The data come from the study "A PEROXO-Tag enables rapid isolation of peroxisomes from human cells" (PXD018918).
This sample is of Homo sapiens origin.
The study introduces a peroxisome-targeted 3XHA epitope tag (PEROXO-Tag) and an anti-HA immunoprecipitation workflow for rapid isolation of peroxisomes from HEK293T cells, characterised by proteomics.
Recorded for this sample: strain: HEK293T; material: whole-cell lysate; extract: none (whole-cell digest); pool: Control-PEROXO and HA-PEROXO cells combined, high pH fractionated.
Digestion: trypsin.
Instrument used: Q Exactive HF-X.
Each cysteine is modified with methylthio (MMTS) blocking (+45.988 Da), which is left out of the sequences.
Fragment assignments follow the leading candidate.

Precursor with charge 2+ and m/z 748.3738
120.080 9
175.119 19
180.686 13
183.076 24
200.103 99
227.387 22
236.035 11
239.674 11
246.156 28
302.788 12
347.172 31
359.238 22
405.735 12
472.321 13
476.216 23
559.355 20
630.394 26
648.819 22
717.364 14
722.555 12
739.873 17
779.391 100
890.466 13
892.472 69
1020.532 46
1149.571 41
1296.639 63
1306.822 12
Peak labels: 120.080 (imm F), 175.119 (y(1)), 183.076 (b(2)-NH3), 200.103 (b(2)), 246.156 (y(2)), 347.172 (b(3)), 359.238 (y(3)), 472.321 (y(4)), 476.216 (b(4)), 559.355 (y(5)), 630.394 (y(6)), 648.819 (y(11)²⁺), 717.364 (b(6)), 779.391 (y(7)), 892.472 (y(8)), 1020.532 (y(9)), 1149.571 (y(10)), 1296.639 (y(11))
Sequences that fit:
#1 AQFEQLCASLLAR (prob. 0.99)
Theoretical neutral mass: 1494.7323 Da
Error: +0.5 ppm
Intensity explained: 83%
Cleavages seen: 11 of 12
From protein: Heat shock 70 kDa protein 4L (HSPA4L, O95757)
Taxon: Homo sapiens
Observed mass: 1494.733 Da
Order not shown by the fragments: A1-Q2